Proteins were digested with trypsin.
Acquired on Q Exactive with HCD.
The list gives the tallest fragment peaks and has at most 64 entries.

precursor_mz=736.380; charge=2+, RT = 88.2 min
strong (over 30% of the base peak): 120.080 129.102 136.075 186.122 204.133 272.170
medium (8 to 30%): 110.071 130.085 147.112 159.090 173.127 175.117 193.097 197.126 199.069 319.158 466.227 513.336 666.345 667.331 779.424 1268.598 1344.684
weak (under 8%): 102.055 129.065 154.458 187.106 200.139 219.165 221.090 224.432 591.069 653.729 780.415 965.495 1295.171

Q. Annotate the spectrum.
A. 147.112: y1 +K, 204.133: y2 +G, 319.158: y3 +D, 466.227: y4 +F, 666.345: y6 +SL, 779.424: y7 +L, 965.495: y8 +W, 186.122: b2 +KG, 129.102: y1-H2O, 130.085: y1-NH3, 187.106: y2-NH3, 193.097: internal-GY-CO, 221.090: internal-GY, 120.080: imm. F, 136.075: imm. Y, 159.090: imm. W

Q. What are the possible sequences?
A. KGYGTWLSLFDGK [0.99]

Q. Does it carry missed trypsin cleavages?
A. 1 left uncut: after K1.